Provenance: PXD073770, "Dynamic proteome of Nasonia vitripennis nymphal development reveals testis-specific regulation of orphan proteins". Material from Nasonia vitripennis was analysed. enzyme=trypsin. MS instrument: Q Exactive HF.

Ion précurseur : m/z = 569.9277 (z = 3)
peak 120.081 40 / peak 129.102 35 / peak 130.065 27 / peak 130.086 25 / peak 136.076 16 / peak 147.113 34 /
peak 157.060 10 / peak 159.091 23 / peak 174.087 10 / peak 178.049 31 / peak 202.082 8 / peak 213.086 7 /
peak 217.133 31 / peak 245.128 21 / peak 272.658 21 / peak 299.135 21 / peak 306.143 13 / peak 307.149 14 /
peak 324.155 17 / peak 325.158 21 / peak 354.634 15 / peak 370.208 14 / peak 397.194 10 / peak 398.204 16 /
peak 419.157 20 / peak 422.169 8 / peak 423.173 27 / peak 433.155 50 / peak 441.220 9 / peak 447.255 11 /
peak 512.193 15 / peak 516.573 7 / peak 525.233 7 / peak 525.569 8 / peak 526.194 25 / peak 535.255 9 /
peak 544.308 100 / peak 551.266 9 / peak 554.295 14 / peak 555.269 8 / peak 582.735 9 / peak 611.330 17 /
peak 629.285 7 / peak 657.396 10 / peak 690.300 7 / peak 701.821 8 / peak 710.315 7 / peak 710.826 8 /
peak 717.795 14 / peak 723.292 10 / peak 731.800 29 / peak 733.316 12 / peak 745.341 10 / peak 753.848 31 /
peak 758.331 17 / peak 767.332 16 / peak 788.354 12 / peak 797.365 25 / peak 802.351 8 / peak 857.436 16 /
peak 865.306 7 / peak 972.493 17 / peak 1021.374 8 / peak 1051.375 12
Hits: {"NSSYFVEWIPSNVK and a calcium ion in place of two protons (+37.947 Da), position not fixed by the fragments": "90%"}
Species: Nasonia vitripennis
Explained peaks: {"120.081": "imm F", "129.102": "y1-H2O", "130.086": "y1-NH3", "136.076": "imm Y", "147.113": "y1", "159.091": "imm W", "174.087": "a2", "202.082": "b2", "272.658": "y5^2", "299.135": "internal PSN", "398.204": "internal PSNV", "447.255": "y4", "544.308": "y5", "555.269": "y9^2", "657.396": "y6", "701.821": "y11-NH3^2", "745.341": "y12-NH3^2", "753.848": "y12^2", "788.354": "y13-H2O^2", "797.365": "y13^2", "865.306": "b7", "1051.375": "b8"}